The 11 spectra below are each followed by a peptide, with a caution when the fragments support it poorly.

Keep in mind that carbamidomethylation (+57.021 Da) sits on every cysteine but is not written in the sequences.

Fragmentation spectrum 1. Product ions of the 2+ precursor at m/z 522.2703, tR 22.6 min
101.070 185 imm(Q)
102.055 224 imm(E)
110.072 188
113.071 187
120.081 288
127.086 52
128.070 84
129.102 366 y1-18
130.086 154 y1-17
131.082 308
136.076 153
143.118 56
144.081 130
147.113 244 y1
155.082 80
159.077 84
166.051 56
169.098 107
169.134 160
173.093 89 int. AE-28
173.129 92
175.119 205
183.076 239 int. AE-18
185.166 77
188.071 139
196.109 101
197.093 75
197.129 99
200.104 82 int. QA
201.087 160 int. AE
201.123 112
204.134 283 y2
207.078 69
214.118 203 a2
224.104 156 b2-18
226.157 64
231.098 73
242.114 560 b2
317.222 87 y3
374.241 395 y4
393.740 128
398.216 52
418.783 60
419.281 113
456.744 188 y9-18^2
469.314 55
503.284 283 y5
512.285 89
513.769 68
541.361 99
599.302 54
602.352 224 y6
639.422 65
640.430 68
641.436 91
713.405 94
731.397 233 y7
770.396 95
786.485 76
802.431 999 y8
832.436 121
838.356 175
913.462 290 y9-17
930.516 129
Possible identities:
- [Acetyl]-AQAEVEGLGK (very high)

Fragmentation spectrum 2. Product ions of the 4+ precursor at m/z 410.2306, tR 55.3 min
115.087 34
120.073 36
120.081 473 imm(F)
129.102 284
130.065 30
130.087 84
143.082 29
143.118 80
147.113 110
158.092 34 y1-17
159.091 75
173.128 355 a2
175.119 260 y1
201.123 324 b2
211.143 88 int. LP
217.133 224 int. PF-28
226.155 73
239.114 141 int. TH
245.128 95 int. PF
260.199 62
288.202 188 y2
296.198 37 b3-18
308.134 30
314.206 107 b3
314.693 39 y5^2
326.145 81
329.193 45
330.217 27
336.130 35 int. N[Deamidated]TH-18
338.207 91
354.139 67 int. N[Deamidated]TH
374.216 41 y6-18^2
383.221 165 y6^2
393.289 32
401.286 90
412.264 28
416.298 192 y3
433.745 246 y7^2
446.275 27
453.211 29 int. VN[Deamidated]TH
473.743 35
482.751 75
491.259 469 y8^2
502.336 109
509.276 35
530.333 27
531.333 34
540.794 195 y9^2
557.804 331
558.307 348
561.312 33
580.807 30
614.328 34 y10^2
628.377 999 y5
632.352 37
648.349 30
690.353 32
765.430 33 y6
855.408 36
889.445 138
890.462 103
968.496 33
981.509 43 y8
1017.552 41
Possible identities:
- TVLPFVN[Deamidated]THPDKLR (very high)

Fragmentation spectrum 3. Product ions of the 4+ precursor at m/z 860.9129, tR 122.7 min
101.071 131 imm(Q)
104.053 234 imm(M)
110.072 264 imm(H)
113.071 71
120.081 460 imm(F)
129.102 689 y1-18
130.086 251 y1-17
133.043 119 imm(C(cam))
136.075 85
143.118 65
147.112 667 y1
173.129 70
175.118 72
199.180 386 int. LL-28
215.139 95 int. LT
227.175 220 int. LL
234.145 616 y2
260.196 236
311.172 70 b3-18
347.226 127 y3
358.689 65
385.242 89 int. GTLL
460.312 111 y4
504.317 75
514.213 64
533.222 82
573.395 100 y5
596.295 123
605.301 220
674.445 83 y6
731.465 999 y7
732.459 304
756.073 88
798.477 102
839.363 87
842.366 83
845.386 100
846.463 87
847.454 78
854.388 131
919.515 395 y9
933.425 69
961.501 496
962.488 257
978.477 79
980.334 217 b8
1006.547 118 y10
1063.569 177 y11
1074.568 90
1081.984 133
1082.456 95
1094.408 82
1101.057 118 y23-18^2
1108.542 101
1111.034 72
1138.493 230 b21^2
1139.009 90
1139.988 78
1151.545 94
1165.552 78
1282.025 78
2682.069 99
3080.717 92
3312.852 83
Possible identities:
- KEAESCDCLQGFQLTHSLGGGTGSGMGTLLISK with an M+1 precursor (low)
- KEAESCDCLQ[Deamidated]GFQLTHSLGGGTGSGMGTLLISK (very low)
- KEAESCDCLQ[Deamidated]GFQLTHSLGGGTGSGMGTLLLSK (very low)
- KEAESCDCLQGFQ[Deamidated]LTHSLGGGTGSGMGTLLISK (very low)

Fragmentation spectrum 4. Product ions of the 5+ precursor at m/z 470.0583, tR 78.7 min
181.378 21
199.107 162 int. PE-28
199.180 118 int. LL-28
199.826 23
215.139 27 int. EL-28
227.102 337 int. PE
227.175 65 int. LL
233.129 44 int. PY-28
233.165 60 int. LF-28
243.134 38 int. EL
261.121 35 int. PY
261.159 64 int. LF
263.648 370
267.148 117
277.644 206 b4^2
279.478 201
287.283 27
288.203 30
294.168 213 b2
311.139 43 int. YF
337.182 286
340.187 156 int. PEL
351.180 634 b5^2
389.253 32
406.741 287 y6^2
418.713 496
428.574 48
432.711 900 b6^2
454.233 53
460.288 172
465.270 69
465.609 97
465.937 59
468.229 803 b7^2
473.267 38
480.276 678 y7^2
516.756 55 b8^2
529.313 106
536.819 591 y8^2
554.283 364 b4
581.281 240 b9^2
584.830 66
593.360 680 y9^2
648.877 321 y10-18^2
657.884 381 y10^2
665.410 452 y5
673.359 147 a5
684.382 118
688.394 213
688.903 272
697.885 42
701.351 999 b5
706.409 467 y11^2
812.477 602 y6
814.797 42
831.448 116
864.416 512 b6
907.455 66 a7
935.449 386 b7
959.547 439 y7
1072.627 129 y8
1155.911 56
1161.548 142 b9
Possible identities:
- RHPYFYAPELLFFAKRYK (very high)

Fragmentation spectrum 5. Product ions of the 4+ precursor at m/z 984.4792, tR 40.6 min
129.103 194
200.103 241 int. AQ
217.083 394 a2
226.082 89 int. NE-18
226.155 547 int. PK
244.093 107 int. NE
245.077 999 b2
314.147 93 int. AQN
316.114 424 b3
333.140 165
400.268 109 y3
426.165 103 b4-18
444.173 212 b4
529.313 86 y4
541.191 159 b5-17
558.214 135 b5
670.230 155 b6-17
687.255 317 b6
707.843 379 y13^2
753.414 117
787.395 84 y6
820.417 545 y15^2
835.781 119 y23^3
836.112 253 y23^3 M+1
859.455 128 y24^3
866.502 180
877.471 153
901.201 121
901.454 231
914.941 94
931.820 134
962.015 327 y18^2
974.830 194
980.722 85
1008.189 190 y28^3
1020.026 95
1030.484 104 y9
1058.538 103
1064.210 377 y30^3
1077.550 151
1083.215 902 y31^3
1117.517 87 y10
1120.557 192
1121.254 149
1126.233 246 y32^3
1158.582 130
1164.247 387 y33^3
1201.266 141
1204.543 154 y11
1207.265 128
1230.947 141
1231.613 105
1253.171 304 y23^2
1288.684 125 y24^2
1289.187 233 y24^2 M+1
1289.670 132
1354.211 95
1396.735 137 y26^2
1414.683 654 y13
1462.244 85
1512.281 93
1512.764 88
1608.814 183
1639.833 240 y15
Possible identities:
- DEAQNEGPATESEAPLKEDGLLPKPLSSGGEEEEKPR with an M+1 precursor (high)

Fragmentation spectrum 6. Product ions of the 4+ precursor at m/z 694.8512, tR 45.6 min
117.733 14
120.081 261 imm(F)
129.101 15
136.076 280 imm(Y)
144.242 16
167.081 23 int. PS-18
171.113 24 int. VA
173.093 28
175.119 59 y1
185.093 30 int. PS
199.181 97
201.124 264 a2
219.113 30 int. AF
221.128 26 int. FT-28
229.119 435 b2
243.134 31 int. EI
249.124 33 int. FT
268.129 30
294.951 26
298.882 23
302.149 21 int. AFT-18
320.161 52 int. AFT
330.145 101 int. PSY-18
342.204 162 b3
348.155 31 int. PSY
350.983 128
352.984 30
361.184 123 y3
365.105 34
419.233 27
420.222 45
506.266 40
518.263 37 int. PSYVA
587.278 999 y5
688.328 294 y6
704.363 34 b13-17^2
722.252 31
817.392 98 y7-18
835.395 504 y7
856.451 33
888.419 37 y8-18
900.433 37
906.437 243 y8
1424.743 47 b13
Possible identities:
- VEIIANDQGNRITPSYVAFTPEGER (high)

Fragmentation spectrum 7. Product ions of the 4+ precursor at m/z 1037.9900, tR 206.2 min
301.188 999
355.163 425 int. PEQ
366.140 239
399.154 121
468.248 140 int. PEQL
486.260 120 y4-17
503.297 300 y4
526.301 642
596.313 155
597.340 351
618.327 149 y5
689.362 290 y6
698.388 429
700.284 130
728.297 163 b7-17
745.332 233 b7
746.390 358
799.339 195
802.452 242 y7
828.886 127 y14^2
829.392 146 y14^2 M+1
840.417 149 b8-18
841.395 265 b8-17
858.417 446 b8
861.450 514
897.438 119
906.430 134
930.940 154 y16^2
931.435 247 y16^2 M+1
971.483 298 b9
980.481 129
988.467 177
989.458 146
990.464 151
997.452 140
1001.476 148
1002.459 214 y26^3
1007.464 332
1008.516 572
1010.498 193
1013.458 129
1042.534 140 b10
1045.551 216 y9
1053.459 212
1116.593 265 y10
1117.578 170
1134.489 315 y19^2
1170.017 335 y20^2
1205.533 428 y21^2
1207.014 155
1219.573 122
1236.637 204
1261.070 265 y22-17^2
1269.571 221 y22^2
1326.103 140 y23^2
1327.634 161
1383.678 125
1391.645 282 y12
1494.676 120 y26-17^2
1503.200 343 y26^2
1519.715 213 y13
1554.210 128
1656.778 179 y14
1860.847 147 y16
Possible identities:
- ACLQNSAIIATPEQLQAAYEDGFHQCDAGWLADQTVR with an M+1 precursor (high)

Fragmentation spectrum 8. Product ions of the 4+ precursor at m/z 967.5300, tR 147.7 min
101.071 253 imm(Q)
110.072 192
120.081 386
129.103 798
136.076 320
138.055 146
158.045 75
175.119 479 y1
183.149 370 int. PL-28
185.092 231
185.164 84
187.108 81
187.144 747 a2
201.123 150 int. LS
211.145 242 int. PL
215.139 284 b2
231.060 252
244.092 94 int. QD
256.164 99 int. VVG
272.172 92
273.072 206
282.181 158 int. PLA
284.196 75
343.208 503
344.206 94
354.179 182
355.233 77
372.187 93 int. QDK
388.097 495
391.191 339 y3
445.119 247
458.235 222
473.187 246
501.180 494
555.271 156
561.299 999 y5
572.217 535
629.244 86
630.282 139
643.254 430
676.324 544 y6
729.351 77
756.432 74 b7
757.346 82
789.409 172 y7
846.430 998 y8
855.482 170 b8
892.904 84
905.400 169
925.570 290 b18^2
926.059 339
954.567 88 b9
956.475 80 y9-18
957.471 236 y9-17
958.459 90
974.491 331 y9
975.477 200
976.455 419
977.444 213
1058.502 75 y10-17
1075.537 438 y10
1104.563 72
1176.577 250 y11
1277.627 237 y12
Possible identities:
- TIQDKGIVVGIKVDKGVVPLAGTDGETTTQGLDGLSER (high)

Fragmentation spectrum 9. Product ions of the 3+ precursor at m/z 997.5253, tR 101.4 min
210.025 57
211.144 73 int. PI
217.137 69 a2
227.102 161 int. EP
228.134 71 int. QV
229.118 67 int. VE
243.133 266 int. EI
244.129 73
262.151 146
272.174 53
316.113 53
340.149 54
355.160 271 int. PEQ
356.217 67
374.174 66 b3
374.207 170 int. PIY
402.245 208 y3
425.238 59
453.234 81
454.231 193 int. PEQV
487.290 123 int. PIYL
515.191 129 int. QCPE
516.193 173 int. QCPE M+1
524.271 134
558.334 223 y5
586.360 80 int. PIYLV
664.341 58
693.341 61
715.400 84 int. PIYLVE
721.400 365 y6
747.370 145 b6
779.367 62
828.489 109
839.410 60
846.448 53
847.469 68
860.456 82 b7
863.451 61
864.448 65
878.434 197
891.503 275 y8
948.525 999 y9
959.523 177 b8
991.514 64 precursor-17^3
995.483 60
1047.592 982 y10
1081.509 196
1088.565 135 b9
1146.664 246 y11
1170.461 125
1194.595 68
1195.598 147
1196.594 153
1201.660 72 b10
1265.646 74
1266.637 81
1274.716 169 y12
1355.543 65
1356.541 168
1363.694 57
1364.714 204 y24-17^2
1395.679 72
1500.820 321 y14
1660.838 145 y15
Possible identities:
- LMEPIYLVEIQCPEQVVGGIYGVLNR with an M+1 precursor (high)

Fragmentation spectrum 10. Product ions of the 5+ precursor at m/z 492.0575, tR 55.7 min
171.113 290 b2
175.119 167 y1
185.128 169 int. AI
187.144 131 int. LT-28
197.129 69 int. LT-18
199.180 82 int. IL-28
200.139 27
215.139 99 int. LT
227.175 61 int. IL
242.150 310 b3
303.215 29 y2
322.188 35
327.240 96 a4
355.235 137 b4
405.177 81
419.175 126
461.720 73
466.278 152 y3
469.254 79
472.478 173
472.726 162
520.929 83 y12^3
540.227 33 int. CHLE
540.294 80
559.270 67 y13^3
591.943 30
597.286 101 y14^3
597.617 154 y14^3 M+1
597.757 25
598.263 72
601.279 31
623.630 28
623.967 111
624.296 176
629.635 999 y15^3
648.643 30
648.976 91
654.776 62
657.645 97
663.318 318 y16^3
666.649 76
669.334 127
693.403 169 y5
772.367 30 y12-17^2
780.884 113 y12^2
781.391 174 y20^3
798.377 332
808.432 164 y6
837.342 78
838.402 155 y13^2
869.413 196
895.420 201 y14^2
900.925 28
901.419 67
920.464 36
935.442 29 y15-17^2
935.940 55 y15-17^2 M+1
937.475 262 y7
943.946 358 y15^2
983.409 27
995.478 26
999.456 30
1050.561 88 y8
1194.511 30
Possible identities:
- LGAILTPNDGRCHLEDNLYKR with an M+1 precursor (high)

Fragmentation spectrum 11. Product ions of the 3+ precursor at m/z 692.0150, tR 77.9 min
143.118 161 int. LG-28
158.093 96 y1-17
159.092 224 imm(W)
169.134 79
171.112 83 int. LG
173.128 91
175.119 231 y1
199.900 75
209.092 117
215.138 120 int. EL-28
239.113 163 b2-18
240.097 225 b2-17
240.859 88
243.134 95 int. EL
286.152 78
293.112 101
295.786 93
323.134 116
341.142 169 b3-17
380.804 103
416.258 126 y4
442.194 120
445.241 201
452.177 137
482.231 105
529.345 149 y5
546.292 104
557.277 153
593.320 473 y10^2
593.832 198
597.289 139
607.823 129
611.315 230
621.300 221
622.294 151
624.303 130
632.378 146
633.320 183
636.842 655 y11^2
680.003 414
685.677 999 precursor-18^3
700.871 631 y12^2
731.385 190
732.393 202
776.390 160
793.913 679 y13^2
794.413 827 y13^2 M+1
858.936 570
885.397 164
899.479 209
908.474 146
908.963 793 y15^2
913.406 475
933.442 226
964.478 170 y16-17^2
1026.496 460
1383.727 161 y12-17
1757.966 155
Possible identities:
- QQTEWQSGQRWELALGR with an M+1 precursor (high)

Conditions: Species sampled: Homo sapiens. Protease used: trypsin. Fragmentation: HCD.